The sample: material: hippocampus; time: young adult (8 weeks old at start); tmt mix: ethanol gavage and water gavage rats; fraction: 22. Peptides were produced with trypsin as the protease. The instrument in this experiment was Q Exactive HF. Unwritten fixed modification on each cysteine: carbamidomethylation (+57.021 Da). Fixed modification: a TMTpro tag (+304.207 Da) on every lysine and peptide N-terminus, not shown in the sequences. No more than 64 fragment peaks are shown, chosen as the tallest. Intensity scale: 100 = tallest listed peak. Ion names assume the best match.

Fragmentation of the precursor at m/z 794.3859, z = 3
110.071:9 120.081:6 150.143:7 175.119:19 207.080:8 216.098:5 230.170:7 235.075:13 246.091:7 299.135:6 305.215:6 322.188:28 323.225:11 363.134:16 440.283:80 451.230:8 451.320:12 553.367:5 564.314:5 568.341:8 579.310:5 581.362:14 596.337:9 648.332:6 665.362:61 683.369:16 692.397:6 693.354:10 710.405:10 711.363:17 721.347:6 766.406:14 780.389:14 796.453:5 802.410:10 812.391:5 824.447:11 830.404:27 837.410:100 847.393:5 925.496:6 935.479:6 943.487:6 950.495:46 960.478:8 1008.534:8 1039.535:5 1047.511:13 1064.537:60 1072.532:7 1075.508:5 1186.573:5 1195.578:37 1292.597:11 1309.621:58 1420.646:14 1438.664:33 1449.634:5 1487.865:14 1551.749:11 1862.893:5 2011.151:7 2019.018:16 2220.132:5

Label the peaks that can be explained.
120.08 immonium F; 175.12 y1; 216.10 int(SQ); 246.09 int(NM); 305.22 whole tag; 322.19 y2; 451.23 y3; 564.31 y4; 648.33 y5-NH3; 665.36 y5; 766.41 b4-CH4SO; 780.39 y6; 802.41 a4; 812.39 b4-H2O; 830.40 b4; 837.41 y7; 943.49 b5; 950.50 y8; 1008.53 b6-CH4SO; 1047.51 y9-NH3; 1064.54 y9; 1072.53 b6; 1186.57 b7; 1195.58 y10; 1292.60 y11-NH3; 1309.62 y11; 1420.65 y12-H2O; 1438.66 y12; 1551.75 y13

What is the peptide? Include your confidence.
  M(ox)SQYLENMNIGDTIEFR 99%

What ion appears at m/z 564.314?
The peak at m/z 564.314 comes from y4, that is, the last 4 residues (IEFR), charge 1+.

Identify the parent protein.
NADH-cytochrome b5 reductase 3 (Cyb5r3, P20070), residues 127 to 143.

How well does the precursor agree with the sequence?
The calculated m/z equals 794.3861; accordingly, the error equals -0.2 ppm.